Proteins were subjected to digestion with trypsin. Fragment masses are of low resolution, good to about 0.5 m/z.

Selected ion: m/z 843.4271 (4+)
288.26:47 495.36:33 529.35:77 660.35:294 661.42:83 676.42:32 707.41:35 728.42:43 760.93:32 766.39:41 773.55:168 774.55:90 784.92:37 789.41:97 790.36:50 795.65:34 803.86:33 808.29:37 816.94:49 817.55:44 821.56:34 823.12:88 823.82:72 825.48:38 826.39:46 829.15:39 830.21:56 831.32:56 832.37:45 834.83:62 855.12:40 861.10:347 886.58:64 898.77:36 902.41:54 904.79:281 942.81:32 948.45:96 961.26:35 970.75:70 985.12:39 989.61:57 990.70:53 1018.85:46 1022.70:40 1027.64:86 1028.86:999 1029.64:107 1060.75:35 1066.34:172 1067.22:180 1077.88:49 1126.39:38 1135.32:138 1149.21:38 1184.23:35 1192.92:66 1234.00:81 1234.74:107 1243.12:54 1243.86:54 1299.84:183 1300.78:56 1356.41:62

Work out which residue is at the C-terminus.
Arginine, written R.

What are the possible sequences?
RAFDDAIAELDTLNEESYKDSTLIMQLLR, very strong

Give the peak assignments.
288.26 y2 | 529.35 y4 | 660.35 y5 | 886.58 y7 | 1135.32 y19^2 | 676.42 b6 | 789.41 b7 | 989.61 b9 | 495.36 b9^2 | 902.41 b16^2 | 1027.64 b18^2 | 1149.21 b20^2 | 1243.12 b22^2 | 1356.41 b24^2 | 948.45 b25^3 | 1028.86 b27^3 | 1234.00 b22-H2O^2 | 773.55 y6 or b14^2 | 904.79 b24^3 or y15-H2O^2 | 1066.34 b28^3 or y28-H2O^3 | 1299.84 b23^2 or y11-H2O | 661.42 y5 iso1 | 790.36 b7 iso1

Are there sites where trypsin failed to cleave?
Missed cleavage count: 2; located after R1 and K19.

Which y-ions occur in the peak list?
y2, y4, y5, y7 and y19.